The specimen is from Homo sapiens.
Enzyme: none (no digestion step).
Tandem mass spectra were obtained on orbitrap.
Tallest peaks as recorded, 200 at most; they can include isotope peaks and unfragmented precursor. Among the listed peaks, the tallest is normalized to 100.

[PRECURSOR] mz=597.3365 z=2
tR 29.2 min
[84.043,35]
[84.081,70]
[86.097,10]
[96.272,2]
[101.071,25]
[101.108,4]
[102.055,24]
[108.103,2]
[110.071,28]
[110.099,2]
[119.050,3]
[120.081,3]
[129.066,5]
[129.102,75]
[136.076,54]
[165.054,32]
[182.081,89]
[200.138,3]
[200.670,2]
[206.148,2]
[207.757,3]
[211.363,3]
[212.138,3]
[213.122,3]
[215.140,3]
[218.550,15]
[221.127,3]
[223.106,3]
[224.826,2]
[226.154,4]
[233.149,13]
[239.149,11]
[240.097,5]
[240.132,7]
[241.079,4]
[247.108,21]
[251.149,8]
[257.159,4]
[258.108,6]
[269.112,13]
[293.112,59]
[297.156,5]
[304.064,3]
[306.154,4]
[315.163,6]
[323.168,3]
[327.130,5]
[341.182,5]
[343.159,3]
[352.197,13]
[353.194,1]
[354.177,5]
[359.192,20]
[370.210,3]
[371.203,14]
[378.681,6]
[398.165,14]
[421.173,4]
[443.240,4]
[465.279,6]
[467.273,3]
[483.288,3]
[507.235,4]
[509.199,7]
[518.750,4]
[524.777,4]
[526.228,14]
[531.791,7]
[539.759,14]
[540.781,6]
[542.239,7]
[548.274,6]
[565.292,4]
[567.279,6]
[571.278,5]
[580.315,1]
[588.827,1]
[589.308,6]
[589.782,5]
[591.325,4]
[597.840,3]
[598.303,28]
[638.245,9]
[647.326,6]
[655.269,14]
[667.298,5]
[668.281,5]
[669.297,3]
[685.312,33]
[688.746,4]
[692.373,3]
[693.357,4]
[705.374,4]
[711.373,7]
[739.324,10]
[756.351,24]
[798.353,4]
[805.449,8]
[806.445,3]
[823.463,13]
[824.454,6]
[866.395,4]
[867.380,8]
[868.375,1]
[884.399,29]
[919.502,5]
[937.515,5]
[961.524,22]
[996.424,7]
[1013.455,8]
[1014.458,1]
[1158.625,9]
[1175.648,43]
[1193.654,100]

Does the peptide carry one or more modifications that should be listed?
No, none to report.

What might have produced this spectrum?
KQNPKDIHTL (confident)

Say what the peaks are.
84.043 [imm(Q-NH3)]; 84.081 [imm(K-NH3)]; 86.097 [imm(L/I)]; 101.071 [imm(Q)]; 101.108 [a1]; 110.071 [imm(H)]; 215.140 [y2-H2O]; 233.149 [y2]; 239.149 [b2-H2O]; 240.132 [b2-NH3]; 257.159 [b2]; 352.197 [y3-H2O]; 353.194 [b3-H2O]; 354.177 [b3-NH3]; 370.210 [y3]; 371.203 [b3]; 465.279 [y4-H2O]; 483.288 [y4]; 524.777 [y9-NH3++]; 531.791 [b9++]; 580.315 [y5-H2O]; 588.827 [parent-NH3++]; 693.357 [b6-H2O]; 711.373 [b6]; 805.449 [y7-H2O]; 823.463 [y7]; 824.454 [b7]; 919.502 [y8-H2O]; 937.515 [y8]; 961.524 [b8]; 1193.654 [parent]